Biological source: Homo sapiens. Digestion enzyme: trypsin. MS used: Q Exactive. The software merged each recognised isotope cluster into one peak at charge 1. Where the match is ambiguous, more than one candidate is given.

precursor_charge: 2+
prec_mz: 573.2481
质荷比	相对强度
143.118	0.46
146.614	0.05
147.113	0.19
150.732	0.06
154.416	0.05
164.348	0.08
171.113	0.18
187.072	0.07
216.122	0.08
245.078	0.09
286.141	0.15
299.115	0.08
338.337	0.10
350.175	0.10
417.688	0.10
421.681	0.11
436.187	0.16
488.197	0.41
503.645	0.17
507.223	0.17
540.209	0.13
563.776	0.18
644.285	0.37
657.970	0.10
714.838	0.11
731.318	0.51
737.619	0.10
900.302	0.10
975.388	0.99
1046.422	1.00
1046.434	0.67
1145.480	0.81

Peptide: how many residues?
Residue count: 11.

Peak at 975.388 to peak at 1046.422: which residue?
They sit 71.034 apart, and that matches alanine (A) (residue mass 71.037).

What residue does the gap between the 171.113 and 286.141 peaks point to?
The gap comes to 115.028. The residue that fits is aspartate (D), residue mass 115.027.

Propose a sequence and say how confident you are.
VADESHAGCEK
Posterior probability: 99%

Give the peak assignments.
a2 at 143.118, y1 at 147.113, b2 at 171.113, AD internal at 187.072, DE internal at 245.078, b3 at 286.141, y8-H2O++ at 421.681, y4 at 436.187, y9++ at 488.197, y5 at 507.223, y6 at 644.285, y7 at 731.318, y9 at 975.388, y10 at 1046.422

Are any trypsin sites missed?
None were missed.

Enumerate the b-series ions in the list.
b2 and b3.